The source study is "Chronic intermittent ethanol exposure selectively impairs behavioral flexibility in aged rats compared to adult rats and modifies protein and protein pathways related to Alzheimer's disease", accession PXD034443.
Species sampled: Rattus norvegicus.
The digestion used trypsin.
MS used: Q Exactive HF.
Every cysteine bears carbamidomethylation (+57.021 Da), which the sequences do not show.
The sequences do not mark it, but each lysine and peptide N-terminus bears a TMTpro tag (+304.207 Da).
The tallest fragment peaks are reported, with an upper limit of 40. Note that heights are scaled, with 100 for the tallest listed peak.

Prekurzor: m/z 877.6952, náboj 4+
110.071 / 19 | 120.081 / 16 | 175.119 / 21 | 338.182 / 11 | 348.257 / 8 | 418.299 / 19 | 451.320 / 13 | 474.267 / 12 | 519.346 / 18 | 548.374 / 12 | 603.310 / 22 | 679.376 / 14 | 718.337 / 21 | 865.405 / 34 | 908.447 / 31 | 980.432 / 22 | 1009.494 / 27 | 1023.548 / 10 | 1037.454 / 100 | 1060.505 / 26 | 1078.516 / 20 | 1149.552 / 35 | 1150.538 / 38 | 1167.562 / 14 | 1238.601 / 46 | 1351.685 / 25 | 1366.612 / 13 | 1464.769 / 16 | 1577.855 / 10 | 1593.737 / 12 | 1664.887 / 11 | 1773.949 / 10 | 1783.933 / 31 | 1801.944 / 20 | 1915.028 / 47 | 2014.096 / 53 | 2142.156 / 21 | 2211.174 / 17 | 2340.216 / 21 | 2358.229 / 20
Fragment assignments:
| m/z | ion |
|---|---|
| 1037.454 | y9 |
| 2014.096 | b16 |
| 1915.028 | b15 |
| 1238.601 | b9 |
| 1150.538 | y10 |
| 1149.552 | b8-18 |
| 865.405 | y7 |
| 908.447 | b5 |
| 1783.933 | b14-18 |
| 1009.494 | b6 |
| 1351.685 | b10 |
| 603.310 | y5 |
| 980.432 | y8 |
| 2142.156 | b17 |
| 718.337 | y6 |
| 175.119 | y1 |
| 2340.216 | b19-18 |
| 2358.229 | b19 |
| 1078.516 | b7-18 |
| 1801.944 | b14 |
| 418.299 | b1 |
| 110.071 | immonium H |
| 519.346 | b2 |
| 2211.174 | b18-18 |
| 120.081 | immonium F |
| 1464.769 | b11 |
| 679.376 | b3 |
| 1167.562 | b8 |
| 1366.612 | y12 |
| 1593.737 | y14 |
| 474.267 | y4 |
| 338.182 | internal ISH |
| 1664.887 | b13 |
| 1577.855 | b12 |
| 1773.949 | a14 |
Candidates:
1. LTCNDTSAALLISHIVQSEIGDFDEALDR	almost certain
PTMs: only the fixed ones
Chemical formula: C144[13C]7H244N38[15N]2O53S
Mass error: -0.2 ppm
Matched intensity: 93%
Bonds covered: 23 of 28
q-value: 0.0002
Protein: FERM, ARHGEF and pleckstrin domain-containing protein 1 (Farp1, F1LYQ8)
Protein positions: 149-177
Neutral mass: 3506.752 Da
Order not fixed by the main ion series: N4-D5, S7-A8, S18-E19, A26-D28